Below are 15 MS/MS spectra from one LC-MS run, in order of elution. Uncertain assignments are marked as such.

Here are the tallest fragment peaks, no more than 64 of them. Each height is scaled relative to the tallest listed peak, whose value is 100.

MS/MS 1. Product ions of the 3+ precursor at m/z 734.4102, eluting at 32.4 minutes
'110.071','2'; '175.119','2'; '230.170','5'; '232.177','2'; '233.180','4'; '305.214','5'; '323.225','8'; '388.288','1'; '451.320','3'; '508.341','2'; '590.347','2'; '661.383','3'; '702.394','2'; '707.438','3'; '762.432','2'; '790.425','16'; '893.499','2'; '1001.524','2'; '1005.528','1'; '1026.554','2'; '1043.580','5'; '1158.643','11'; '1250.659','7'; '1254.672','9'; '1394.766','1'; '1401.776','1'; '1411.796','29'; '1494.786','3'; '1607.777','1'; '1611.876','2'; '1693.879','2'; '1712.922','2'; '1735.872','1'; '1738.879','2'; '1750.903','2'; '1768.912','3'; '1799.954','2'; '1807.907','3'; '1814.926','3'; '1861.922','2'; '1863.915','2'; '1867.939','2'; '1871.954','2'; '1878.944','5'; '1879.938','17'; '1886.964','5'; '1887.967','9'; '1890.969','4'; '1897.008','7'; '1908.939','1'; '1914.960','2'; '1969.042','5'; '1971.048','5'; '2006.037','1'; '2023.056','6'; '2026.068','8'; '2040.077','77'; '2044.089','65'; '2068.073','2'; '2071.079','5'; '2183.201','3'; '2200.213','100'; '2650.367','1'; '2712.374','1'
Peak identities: 305.214 is intact tag, 451.320 is y1, 508.341 is y2, 590.347 is b3, 661.383 is b4, 707.438 is y4, 762.432 is a5, 790.425 is b5, 893.499 is y6, 1026.554 is b7-NH3, 1043.580 is b7, 1158.643 is y9, 1394.766 is y11-NH3, 1411.796 is y11, 1494.786 is b12, 1611.876 is y13, 1693.879 is b14, 1712.922 is y14, 1750.903 is b15, 1799.954 is y15
Candidates:
- [TMTpro]-PSTAEPRPPAGEAQGK[TMTpro] (0.99)
Calculated monoisotopic mass: 2200.2097 Da

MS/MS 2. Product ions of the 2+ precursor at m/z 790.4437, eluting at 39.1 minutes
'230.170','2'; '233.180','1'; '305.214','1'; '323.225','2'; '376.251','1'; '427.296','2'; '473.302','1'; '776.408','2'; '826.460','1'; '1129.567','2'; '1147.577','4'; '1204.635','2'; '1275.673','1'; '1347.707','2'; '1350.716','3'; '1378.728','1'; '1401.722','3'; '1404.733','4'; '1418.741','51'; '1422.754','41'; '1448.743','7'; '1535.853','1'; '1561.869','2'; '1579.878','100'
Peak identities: 305.214 is intact tag, 376.251 is b1, 826.460 is b5, 1129.567 is b8, 1204.635 is y8, 1579.878 is parent
Candidates:
- [TMTpro]-ATVVESSEK[TMTpro] + a sodium ion in place of a proton (+21.982 Da) (site open) (0.40)

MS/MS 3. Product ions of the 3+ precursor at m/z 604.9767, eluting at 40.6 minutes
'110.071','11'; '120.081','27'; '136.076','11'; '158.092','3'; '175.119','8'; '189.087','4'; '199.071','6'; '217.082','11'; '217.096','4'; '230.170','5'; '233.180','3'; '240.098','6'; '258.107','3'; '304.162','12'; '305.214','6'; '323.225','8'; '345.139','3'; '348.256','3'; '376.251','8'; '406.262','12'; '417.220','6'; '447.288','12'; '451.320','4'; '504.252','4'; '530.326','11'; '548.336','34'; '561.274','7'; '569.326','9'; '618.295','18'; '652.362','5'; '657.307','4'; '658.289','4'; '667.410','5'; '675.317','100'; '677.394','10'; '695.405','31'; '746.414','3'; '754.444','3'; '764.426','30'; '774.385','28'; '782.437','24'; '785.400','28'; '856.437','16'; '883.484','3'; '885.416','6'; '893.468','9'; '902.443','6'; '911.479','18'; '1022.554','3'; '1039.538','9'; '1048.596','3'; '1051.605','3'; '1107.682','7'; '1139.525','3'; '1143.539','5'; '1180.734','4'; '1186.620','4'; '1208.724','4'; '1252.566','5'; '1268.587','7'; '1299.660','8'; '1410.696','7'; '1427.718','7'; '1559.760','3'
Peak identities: 120.081 is Imm-F, 158.092 is y1-NH3, 175.119 is y1, 189.087 is internal SE-CO, 199.071 is internal SE-H2O, 217.082 is internal SE, 240.098 is internal EQ-H2O, 258.107 is internal EQ, 305.214 is intact tag, 345.139 is internal SEQ, 348.256 is a1, 376.251 is b1, 417.220 is y5, 447.288 is b2, 504.252 is y6, 530.326 is b3-H2O, 548.336 is b3, 561.274 is y7, 618.295 is y8, 657.307 is y9-H2O, 658.289 is y9-NH3, 667.410 is a4, 675.317 is y9, 677.394 is b4-H2O, 695.405 is b4, 754.444 is a5, 764.426 is b5-H2O, 774.385 is y10, 782.437 is b5, 883.484 is a6, 885.416 is y11-NH3, 893.468 is b6-H2O, 902.443 is y11, 911.479 is b6, 1039.538 is b7
Candidates:
- [TMTpro]-AATFSEQVGGGSGGAGR (0.99)
Calculated monoisotopic mass: 1811.9087 Da

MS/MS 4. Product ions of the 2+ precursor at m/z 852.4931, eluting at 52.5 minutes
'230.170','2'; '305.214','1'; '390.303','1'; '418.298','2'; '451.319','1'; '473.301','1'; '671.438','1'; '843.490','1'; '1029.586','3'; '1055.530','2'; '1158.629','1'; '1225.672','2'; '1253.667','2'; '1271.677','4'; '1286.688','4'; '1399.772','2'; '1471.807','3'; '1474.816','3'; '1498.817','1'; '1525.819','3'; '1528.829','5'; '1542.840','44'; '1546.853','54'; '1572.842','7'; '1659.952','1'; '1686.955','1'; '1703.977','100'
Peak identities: 305.214 is intact tag, 390.303 is a1, 418.298 is b1, 451.319 is y1, 843.490 is parent-H2O²⁺, 1029.586 is y7, 1055.530 is b7, 1158.629 is y8, 1225.672 is a9, 1253.667 is b9, 1286.688 is y9, 1703.977 is parent
Candidates:
- [TMTpro]-IQEAGTEVVK[TMTpro] with a sodium ion in place of a proton (+21.982 Da) (unlocalised) (0.40)

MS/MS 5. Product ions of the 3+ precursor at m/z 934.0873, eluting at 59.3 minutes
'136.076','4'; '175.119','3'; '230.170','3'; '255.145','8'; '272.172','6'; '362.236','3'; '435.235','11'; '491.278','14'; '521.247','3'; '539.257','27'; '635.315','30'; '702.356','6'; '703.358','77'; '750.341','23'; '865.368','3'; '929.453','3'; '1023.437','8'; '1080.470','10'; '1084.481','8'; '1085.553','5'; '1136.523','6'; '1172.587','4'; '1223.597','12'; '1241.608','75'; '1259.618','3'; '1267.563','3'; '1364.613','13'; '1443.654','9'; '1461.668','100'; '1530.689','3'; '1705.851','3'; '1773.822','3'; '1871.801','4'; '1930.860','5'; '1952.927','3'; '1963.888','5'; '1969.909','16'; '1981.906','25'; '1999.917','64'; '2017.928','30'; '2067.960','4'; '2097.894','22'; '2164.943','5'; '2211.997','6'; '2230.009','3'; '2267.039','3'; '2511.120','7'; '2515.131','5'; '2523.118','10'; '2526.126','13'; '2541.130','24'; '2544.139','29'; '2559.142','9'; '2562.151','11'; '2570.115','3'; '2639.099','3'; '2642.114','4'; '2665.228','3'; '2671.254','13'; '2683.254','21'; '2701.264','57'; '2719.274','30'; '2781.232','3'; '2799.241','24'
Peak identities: 136.076 is Imm-Y, 175.119 is y1, 255.145 is y2-NH3, 272.172 is y2, 362.236 is b1, 435.235 is y3, 491.278 is b2, 635.315 is y5, 703.358 is b4, 750.341 is y6, 865.368 is y7, 929.453 is b6, 1023.437 is y9, 1085.553 is b7, 1136.523 is y10, 1172.587 is b8, 1241.608 is b9-H3PO4, 1267.563 is y11, 1364.613 is y12, 1443.654 is y13-H2O, 1461.668 is y13, 1530.689 is y14-H3PO4, 1773.822 is y16-H3PO4, 1871.801 is y16, 1952.927 is b16-H3PO4, 1999.917 is y18-H3PO4, 2067.960 is b17-H3PO4, 2097.894 is y18, 2211.997 is y20-H3PO4
Candidates:
- [TMTpro]-GEPDPERSS[Phospho]PPMLSADDAEYPR (0.98)
Calculated monoisotopic mass: 2799.2383 Da

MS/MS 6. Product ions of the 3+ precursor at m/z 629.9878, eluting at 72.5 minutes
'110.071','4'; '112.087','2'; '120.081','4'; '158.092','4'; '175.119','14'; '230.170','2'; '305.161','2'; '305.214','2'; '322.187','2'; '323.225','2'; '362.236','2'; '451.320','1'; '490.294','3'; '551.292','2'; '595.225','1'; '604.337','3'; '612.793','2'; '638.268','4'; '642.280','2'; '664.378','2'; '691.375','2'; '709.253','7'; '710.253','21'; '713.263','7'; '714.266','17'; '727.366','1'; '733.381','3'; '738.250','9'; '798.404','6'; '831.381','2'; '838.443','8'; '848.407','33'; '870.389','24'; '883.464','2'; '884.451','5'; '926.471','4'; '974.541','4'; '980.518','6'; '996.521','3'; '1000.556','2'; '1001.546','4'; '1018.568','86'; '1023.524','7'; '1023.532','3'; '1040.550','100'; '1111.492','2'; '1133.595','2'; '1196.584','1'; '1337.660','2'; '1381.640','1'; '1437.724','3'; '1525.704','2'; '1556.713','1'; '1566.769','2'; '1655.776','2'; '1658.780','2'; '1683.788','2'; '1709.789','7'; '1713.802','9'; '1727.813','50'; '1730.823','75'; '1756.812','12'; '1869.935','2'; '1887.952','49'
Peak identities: 112.087 is Imm-R-NH3, 120.081 is Imm-F, 158.092 is y1-NH3, 175.119 is y1, 305.161 is y2-NH3, 305.214 is intact tag, 322.187 is y2, 362.236 is b1, 490.294 is b2, 551.292 is y4, 604.337 is b3, 664.378 is y5, 733.381 is b4, 870.389 is b5, 1000.556 is y9-H2O, 1001.546 is y9-NH3, 1018.568 is y9, 1111.492 is b8, 1337.660 is b10, 1381.640 is y12-NH3, 1566.769 is b12, 1887.952 is parent
Candidates:
- [TMTpro]-GQNEDPGSLLTQFR plus a sodium ion in place of a proton (+21.982 Da), site not determined (0.90)

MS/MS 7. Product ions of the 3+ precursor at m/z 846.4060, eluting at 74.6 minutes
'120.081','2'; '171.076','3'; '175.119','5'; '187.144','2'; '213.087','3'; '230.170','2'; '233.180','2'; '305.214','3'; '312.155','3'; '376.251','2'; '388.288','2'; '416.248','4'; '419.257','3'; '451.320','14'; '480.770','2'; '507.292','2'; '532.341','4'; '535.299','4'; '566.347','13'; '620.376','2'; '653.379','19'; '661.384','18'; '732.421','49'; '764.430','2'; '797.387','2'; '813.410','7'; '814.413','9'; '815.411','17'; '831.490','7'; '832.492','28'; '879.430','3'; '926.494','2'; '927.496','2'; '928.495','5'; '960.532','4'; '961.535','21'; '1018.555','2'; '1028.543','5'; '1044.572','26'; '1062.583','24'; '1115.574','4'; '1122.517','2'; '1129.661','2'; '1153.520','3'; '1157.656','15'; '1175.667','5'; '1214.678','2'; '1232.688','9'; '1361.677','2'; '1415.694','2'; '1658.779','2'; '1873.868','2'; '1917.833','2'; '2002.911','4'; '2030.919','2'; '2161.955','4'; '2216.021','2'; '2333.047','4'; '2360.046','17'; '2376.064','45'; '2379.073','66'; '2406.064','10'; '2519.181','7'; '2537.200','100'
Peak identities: 120.081 is Imm-F, 175.119 is y1, 305.214 is intact tag, 376.251 is b1, 507.292 is b2, 535.299 is y4, 620.376 is b3, 764.430 is b5, 879.430 is y7, 1028.543 is b8-H2O, 1122.517 is y9, 1415.694 is b11, 1658.779 is b13, 1873.868 is b15, 1917.833 is y17, 2002.911 is b16, 2030.919 is y18, 2161.955 is y19, 2216.021 is b18, 2537.200 is parent
Candidates:
- [TMTpro]-AMLSGPGQFAENETNEVNFR + a sodium ion in place of a proton (+21.982 Da) (site open) (0.40)

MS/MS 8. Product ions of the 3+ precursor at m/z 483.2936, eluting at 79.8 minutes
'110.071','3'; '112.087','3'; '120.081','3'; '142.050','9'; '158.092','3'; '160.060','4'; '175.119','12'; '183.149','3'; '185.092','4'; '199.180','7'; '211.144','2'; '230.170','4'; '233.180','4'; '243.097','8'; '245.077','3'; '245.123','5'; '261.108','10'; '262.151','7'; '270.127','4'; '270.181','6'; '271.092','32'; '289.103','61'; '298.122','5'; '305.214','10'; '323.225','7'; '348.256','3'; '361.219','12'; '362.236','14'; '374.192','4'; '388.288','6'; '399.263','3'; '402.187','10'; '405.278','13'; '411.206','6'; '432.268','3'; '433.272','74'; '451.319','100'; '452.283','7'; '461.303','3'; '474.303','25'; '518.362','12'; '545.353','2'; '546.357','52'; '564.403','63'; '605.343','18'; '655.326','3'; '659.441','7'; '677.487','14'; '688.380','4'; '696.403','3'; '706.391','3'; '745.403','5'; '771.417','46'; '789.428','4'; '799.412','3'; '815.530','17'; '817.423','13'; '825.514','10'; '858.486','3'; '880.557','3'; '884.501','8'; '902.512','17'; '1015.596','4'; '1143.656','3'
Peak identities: 112.087 is Imm-R-NH3, 158.092 is y1-NH3, 175.119 is y1, 185.092 is internal T[Dehydrated]T, 245.123 is y2-NH3, 262.151 is y2, 305.214 is intact tag, 361.219 is y3, 362.236 is b1, 405.278 is a2, 433.272 is b2, 474.303 is y4, 518.362 is a3, 546.357 is b3, 605.343 is y5, 659.441 is b4, 688.380 is y6-H2O, 706.391 is y6, 771.417 is y7-H2O, 789.428 is y7, 825.514 is b6-H2O, 884.501 is y8-H2O, 902.512 is y8, 1015.596 is y9
Candidates:
- [TMTpro]-GAILT[Dehydrated]TMLVSR (0.80)
- [TMTpro]-GAILTT[Dehydrated]MLVSR (0.10)
The peaks do not settle the modification site.

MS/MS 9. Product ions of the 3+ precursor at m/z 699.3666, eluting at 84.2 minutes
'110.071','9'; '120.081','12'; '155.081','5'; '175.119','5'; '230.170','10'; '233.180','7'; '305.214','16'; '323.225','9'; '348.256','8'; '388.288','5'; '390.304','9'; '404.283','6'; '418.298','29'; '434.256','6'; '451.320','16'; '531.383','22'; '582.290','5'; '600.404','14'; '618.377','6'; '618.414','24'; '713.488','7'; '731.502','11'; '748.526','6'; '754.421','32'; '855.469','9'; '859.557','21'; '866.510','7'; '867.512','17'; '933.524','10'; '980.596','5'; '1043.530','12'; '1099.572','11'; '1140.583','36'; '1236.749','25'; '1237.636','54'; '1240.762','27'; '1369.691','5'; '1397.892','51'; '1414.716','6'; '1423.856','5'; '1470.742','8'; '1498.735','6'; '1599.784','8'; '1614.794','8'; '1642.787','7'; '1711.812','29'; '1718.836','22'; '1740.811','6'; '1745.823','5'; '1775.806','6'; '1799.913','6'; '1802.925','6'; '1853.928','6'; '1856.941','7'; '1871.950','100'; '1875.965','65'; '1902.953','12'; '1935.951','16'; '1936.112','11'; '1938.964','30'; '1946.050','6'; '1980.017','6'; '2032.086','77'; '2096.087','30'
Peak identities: 305.214 is intact tag, 390.304 is a1, 418.298 is b1, 451.320 is y1, 582.290 is y6²⁺, 618.377 is b3, 933.524 is b6, 1099.572 is y6-CH4SO, 1369.691 is b9, 1414.716 is y9-CH4SO, 1470.742 is a10, 1498.735 is b10, 1614.794 is y11-CH4SO, 2096.087 is parent
Candidates:
- [TMTpro]-LAEISDVWEEM[Oxidation]K[TMTpro] and a sodium ion in place of a proton (+21.982 Da), position not fixed by the fragments (0.30)

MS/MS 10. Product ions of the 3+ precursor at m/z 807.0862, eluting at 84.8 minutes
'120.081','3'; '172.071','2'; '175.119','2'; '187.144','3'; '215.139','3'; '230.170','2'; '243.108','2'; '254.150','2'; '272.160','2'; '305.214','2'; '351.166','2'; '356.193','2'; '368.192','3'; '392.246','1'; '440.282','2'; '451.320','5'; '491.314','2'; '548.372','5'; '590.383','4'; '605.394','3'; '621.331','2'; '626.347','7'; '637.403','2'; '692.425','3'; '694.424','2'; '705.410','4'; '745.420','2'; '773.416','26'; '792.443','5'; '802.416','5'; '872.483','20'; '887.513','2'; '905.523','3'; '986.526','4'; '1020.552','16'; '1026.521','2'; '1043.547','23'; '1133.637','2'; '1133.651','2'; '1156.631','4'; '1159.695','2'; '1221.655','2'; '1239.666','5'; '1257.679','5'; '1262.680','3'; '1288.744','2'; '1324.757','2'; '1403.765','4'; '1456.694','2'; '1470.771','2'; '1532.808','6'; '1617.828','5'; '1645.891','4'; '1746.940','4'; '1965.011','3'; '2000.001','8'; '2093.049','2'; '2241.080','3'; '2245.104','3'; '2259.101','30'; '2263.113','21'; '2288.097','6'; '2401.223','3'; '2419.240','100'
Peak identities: 175.119 is y1, 305.214 is intact tag, 392.246 is a1, 802.416 is y9, 1617.828 is b12, 2000.001 is y20, 2419.240 is parent
Candidates:
- [TMTpro]-DLLVTGAYEITDQSGGAGGLR and a sodium ion in place of a proton (+21.982 Da), position not fixed by the fragments (0.20)
- [TMTpro]-VRIPSMQYSESFRNASSR (0.10)
Different peptides fit this precursor.

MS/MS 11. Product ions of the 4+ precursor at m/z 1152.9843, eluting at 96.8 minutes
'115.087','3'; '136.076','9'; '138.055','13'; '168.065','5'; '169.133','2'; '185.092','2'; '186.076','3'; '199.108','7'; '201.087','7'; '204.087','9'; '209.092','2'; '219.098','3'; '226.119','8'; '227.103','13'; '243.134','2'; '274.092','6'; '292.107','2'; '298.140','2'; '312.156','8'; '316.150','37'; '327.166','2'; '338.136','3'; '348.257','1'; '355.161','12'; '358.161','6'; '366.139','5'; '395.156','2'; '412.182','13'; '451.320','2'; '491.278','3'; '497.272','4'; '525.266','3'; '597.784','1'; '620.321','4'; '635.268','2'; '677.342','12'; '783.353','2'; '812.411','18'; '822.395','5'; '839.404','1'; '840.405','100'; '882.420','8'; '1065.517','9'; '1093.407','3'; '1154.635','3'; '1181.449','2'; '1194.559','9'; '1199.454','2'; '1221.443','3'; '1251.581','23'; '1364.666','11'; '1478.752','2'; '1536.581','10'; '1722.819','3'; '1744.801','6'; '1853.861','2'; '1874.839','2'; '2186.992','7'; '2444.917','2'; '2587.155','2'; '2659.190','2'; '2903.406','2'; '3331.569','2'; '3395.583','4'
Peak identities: 136.076 is Imm-Y, 185.092 is internal PS, 199.108 is internal EP-CO, 201.087 is y2-H2O, 209.092 is internal EP-H2O, 219.098 is y2, 226.119 is internal PQ, 227.103 is internal EP, 243.134 is internal LE, 298.140 is y3-H2O, 312.156 is internal PVD, 316.150 is y3, 355.161 is internal PQE, 358.161 is internal LED, 412.182 is internal PQEG, 491.278 is b2, 525.266 is internal PQEGI, 620.321 is b3, 635.268 is internal PSSEAY, 677.342 is b4, 812.411 is a5, 822.395 is b5-H2O, 840.405 is b5, 1065.517 is b7, 1093.407 is y9, 1194.559 is b8, 1251.581 is b9, 1364.666 is b10
Candidates:
- [TMTpro]-GEEGYPQEGILEDM[Oxidation]PVDPSSEAYEMPSEEGYQDYEPEA and a sodium ion in place of a proton (+21.982 Da), position not fixed by the fragments (0.15)
- [TMTpro]-GEEGYPQEGILEDMPVDPSSEAYEM[Oxidation]PSEEGYQDYEPEA plus a sodium ion in place of a proton (+21.982 Da), site not determined (0.15)
The peaks do not settle the modification site.

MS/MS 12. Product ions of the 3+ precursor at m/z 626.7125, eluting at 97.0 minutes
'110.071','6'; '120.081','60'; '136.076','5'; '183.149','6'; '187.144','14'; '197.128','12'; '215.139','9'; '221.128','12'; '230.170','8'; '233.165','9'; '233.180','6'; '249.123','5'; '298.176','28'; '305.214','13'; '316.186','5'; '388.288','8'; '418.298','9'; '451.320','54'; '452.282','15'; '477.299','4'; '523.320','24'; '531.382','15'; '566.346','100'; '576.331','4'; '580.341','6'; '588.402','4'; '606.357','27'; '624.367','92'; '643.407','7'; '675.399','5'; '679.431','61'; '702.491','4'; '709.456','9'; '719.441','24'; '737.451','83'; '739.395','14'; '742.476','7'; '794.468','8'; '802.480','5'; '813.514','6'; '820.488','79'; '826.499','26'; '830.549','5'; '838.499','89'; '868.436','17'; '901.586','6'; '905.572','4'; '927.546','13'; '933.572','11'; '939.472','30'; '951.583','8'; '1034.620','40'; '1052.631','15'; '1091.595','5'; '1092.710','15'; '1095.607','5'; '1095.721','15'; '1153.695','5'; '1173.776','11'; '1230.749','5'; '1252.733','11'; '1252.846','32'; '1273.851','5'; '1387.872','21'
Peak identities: 120.081 is Imm-F, 187.144 is internal TI-CO, 197.128 is internal TI-H2O, 215.139 is internal TI, 221.128 is internal TF-CO, 249.123 is internal TF, 298.176 is internal TIT-H2O, 305.214 is intact tag, 316.186 is internal TIT, 451.320 is y1, 452.282 is b1, 523.320 is b2, 566.346 is y2, 606.357 is b3-H2O, 624.367 is b3, 679.431 is y3, 709.456 is a4, 719.441 is b4-H2O, 737.451 is b4, 820.488 is b5-H2O, 826.499 is y4, 838.499 is b5, 927.546 is y5, 933.572 is b6-H2O, 951.583 is b6, 1034.620 is b7-H2O, 1052.631 is b7
Candidates:
- [TMTpro]-FATITLTFIDK[TMTpro] (0.99)
Calculated monoisotopic mass: 1877.1159 Da

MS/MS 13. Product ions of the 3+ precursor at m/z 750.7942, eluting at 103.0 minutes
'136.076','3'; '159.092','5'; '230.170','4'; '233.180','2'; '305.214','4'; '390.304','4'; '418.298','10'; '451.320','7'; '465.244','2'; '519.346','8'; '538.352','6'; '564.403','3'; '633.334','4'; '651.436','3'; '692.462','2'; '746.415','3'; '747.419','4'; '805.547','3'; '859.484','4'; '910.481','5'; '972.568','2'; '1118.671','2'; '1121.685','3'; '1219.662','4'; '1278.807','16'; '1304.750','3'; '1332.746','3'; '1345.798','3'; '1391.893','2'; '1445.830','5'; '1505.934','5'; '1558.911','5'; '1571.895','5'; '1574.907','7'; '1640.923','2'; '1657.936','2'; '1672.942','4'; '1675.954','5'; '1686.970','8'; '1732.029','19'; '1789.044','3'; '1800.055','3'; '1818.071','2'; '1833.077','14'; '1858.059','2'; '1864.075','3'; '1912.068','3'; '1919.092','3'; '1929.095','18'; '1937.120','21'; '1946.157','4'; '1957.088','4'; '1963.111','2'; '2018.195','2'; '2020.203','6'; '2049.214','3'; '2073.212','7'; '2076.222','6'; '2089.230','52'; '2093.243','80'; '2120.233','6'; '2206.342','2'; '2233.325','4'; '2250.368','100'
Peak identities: -
Candidates: unassigned

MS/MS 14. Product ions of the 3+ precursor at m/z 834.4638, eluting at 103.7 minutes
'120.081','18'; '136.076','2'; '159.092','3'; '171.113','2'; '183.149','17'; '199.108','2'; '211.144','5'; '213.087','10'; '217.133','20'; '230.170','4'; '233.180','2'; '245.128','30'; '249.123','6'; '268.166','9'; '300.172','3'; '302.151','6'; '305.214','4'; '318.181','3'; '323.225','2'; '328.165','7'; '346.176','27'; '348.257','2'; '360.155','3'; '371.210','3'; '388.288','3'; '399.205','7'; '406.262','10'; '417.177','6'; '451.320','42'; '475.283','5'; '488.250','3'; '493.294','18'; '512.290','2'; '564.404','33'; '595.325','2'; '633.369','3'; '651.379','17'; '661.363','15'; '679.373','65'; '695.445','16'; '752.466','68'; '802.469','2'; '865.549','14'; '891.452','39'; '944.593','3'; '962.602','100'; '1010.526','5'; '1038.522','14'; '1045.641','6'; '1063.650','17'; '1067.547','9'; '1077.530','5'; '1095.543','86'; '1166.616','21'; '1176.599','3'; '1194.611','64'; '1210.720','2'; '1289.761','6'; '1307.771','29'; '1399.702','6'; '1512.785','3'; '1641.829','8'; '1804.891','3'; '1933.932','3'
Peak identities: 120.081 is Imm-F, 159.092 is Imm-W, 171.113 is internal IG, 183.149 is internal PI-CO, 199.108 is internal TP, 211.144 is internal PI, 213.087 is internal PD, 217.133 is internal PF-CO, 245.128 is internal PF, 249.123 is internal FT, 268.166 is internal PIG, 302.151 is internal IGM, 305.214 is intact tag, 328.165 is internal PFT-H2O, 346.176 is internal PFT, 360.155 is internal PDF, 399.205 is internal PIGM, 406.262 is b1, 417.177 is internal PDFG, 451.320 is y1, 475.283 is b2-H2O, 493.294 is b2, 512.290 is internal PIGML, 564.404 is y2, 651.379 is a3, 661.363 is b3-H2O, 679.373 is b3, 695.445 is y3, 752.466 is y4, 865.549 is y5, 891.452 is b5, 962.602 is y6, 1010.526 is a6, 1038.522 is b6, 1045.641 is y7-H2O, 1063.650 is y7, 1067.547 is a7, 1077.530 is b7-H2O, 1095.543 is b7, 1166.616 is a8, 1176.599 is b8-H2O, 1194.611 is b8, 1210.720 is y8, 1289.761 is y9-H2O, 1307.771 is y9
Candidates:
- [TMTpro]-TSWPDFGVPFTPIGMLK[TMTpro] (0.99)
Calculated monoisotopic mass: 2500.3685 Da

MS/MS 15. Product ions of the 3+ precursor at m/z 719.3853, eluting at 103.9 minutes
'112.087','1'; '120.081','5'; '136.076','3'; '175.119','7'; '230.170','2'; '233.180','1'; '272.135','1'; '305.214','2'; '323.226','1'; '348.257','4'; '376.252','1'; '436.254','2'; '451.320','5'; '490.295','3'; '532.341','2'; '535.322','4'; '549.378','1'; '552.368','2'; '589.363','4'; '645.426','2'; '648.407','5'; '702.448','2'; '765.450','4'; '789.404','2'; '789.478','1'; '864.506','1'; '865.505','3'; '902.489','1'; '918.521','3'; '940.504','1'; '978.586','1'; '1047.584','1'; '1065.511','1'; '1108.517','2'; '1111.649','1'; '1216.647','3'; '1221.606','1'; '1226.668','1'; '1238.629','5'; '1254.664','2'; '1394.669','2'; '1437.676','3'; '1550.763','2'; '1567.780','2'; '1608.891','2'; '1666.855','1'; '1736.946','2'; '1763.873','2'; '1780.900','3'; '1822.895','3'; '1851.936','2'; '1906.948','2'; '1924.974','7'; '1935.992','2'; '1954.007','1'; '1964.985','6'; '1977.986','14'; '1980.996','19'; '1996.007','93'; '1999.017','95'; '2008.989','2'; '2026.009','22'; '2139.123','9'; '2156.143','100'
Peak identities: 112.087 is Imm-R-NH3, 175.119 is y1, 272.135 is y2-NH3, 305.214 is intact tag, 348.257 is a1, 376.252 is b1, 490.295 is b2, 589.363 is b3, 702.448 is b4, 789.404 is y6, 789.478 is b5, 902.489 is y7, 940.504 is b6, 1216.647 is y10, 1226.668 is a9, 1254.664 is b9, 1437.676 is y12-NH3, 1550.763 is y13-NH3, 1567.780 is y13, 1608.891 is b12, 1666.855 is y14, 1736.946 is b13, 1763.873 is y15-NH3, 1780.900 is y15, 2156.143 is parent
Candidates:
- [TMTpro]-ANVISELNSILQQMNR with a sodium ion in place of a proton (+21.982 Da); the site is not settled (0.40)

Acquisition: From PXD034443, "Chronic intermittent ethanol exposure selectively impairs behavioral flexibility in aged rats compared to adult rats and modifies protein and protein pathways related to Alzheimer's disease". The origin of the sample is Rattus norvegicus. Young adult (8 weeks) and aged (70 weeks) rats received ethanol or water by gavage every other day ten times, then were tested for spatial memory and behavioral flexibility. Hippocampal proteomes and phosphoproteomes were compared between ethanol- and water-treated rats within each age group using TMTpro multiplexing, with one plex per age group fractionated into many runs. Experimental condition: material: hippocampus; time: aged (70 weeks old at start); tmt mix: ethanol gavage and water gavage rats; fraction: 22. Proteins were proteolysed with trypsin. Instrument of acquisition: Q Exactive HF.